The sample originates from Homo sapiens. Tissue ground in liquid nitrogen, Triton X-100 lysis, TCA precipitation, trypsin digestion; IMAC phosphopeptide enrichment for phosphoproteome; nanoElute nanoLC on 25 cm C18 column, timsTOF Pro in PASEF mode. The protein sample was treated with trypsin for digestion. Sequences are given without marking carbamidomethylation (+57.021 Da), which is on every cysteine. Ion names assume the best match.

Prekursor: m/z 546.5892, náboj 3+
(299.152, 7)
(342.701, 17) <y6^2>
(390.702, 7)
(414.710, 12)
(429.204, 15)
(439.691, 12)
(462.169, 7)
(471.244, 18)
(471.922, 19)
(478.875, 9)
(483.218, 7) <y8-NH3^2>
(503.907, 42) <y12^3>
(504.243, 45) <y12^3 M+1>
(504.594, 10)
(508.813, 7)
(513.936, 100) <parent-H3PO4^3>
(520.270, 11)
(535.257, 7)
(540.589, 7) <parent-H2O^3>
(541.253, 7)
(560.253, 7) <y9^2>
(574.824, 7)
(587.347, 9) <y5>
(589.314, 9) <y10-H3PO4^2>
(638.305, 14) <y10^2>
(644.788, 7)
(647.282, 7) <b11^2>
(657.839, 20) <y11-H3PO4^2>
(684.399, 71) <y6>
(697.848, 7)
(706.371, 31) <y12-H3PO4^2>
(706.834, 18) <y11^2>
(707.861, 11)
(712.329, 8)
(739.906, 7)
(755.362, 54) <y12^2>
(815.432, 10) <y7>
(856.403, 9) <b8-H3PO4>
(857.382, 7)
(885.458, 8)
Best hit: GAPHRHS[Phospho]MPELGLR (0.99)
PTMs: phosphorylation on S7
Theoretical neutral mass: 1636.7657 Da
Backbone bonds with an ion: 8 of 13
Protein match: Prickle planar cell polarity protein 3 (PRICKLE3, O43900)
Location: 431-444
Precursor neutral mass: 1636.746 Da
Residues whose order the peaks leave open: G1-A2, H6-S7, E10-L11, G12-R14